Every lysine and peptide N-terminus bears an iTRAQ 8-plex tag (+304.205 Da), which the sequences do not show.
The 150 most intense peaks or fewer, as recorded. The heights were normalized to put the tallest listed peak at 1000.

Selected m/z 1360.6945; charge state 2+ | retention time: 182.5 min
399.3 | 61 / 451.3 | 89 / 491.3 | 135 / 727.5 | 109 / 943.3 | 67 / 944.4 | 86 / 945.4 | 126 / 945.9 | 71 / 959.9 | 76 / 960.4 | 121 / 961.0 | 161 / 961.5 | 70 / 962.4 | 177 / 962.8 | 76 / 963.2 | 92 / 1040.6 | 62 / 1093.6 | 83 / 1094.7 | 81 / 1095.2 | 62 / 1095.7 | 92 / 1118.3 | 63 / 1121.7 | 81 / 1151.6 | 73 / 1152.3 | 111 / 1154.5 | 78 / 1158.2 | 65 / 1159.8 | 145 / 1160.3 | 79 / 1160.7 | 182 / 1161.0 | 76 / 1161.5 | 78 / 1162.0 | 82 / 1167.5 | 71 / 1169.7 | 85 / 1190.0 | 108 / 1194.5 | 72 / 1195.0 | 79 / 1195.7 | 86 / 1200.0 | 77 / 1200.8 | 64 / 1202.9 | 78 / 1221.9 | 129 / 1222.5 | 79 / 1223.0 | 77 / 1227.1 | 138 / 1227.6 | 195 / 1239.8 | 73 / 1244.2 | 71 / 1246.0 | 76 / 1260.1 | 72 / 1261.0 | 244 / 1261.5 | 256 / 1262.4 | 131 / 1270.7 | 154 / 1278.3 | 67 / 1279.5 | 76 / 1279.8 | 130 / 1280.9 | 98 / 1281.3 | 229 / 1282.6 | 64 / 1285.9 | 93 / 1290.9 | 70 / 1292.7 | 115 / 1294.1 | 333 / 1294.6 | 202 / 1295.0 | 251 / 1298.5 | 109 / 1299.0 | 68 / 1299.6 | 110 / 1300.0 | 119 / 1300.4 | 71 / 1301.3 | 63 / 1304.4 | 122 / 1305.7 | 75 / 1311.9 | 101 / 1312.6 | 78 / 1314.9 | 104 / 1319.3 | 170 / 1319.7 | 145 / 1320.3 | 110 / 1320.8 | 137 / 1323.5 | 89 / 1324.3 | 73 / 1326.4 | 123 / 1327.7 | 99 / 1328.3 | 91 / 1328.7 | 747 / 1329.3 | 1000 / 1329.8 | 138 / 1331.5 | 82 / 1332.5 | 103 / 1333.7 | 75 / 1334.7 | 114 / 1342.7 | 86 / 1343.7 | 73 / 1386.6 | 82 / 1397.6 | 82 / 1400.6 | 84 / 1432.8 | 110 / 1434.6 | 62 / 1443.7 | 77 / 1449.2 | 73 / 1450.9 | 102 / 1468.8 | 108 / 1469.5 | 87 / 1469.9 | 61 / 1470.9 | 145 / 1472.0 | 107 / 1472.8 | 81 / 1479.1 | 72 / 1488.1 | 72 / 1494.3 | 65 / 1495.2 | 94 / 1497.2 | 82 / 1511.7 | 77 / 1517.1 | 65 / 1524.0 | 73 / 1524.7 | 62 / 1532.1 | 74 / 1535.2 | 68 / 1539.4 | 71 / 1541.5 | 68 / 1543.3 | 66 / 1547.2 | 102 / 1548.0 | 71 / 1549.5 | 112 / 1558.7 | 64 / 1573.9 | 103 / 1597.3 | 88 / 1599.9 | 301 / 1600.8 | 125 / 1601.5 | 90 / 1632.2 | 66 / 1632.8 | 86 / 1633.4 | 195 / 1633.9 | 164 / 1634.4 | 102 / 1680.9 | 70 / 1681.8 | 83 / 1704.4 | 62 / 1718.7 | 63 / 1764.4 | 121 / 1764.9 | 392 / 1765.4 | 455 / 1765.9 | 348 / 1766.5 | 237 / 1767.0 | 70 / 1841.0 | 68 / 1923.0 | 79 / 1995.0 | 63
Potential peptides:
* ADLEM[+15.9949]QIESLTEELAYLK (high, 90%)
Mods: oxidation on M5
Molecular formula: C106[13C]14H198N26[15N]2O40S
Intensity explained: 13%
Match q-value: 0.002
Taxon: Homo sapiens
Measured neutral mass: 2719.374 Da
Identified fragments:
| m/z | ion |
|---|---|
| 451.3 | y1 |
| 727.5 | y3 |
| 1040.6 | y6 |
| 1169.7 | y7 |
| 1270.7 | y8 |
| 1470.9 | y10 |
| 1599.9 | y11 |
| 1841.0 | y13 |
| 491.3 | b2 |
| 1121.7 | b7 |
| 1450.9 | b10 |
| 1680.9 | b12 |
| 1923.0 | b14 |
| 1151.6 | y7-H2O |
| 1319.7 | b9-H2O |
| 1432.8 | b10-H2O |
| 1093.6 | a7 |
| 1222.5 | a8 |
| 1472.0 | y10 M+1 |
| 1600.8 | y11 M+1 |
| 1681.8 | b12 M+1 |

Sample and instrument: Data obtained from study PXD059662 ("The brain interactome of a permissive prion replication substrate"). Organism of origin: Mus musculus. Sample conditions: material: brain; treatment: in vivo formaldehyde crosslinking (transcardiac perfusion); extract: anti-PrP immunoprecipitation eluate (HuM-D18 Fab), tryptic peptides. Protease for the digest: trypsin. Instrument and fragmentation method: Orbitrap Fusion, CID. Fragment masses are of low resolution, good to about 0.5 m/z.